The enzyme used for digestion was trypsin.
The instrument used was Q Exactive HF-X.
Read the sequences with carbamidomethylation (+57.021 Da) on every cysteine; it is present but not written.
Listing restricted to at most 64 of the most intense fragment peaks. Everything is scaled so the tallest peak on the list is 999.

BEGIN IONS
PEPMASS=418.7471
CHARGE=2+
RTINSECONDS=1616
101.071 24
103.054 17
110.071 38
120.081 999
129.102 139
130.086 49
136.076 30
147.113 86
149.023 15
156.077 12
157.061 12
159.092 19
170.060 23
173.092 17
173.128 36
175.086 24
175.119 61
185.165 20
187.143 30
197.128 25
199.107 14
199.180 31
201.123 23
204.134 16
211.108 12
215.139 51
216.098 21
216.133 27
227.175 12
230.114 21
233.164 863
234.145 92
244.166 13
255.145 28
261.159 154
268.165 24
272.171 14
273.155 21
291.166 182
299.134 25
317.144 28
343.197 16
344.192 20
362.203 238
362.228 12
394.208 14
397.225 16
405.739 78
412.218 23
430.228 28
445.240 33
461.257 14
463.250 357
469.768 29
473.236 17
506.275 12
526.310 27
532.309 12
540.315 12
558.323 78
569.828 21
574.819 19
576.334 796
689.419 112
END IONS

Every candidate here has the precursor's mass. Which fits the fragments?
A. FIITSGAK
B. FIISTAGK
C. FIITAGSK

The answer is C. Matched b and y ions per candidate: 6 for A, 6 for B and 8 for C.

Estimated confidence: 0.99
Fragment assignments: 147.113 y1 | 234.145 y2 | 291.166 y3 | 362.203 y4 | 463.250 y5 | 576.334 y6 | 689.419 y7 | 261.159 b2 | 129.102 y1-18 | 130.086 y1-17 | 216.133 y2-18 | 273.155 y3-18 | 344.192 y4-18 | 173.092 y4-17^2 | 445.240 y5-18 | 558.323 y6-18 | 233.164 a2 | 187.143 int IT-28 | 197.128 int IT-18 | 199.180 int II-28 | 215.139 int IT | 216.098 int AGS | 227.175 int II | 230.114 int TAG | 317.144 int TAGS | 343.197 int ITAG | 120.081 F immonium